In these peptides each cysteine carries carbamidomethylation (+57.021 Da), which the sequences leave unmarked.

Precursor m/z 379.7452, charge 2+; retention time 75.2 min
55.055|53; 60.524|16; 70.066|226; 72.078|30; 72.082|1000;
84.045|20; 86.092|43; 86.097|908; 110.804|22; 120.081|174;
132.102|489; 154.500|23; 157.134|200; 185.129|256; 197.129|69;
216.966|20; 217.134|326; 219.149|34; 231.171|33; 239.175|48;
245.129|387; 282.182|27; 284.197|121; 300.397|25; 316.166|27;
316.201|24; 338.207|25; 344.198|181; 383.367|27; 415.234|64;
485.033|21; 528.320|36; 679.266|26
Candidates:
1) AIVPFVL (80%)
2) ALVPFVL (10%)
3) none of these (10%)
The I/L forms fit the peaks equally well.
Annotated peaks for the leading candidate:
72.082	imm V
86.097	imm L/I
132.102	y1
245.129	int PF
217.134	int PF-CO
185.129	b2
70.066	imm P
157.134	a2
344.198	int VPF
120.081	imm F
284.197	b3
197.129	int VP
528.320	b5
231.171	y2

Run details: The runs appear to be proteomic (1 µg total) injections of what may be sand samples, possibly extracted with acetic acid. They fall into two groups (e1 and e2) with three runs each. The proteins had been digested by trypsin. The technique used to fragment the peptides was HCD.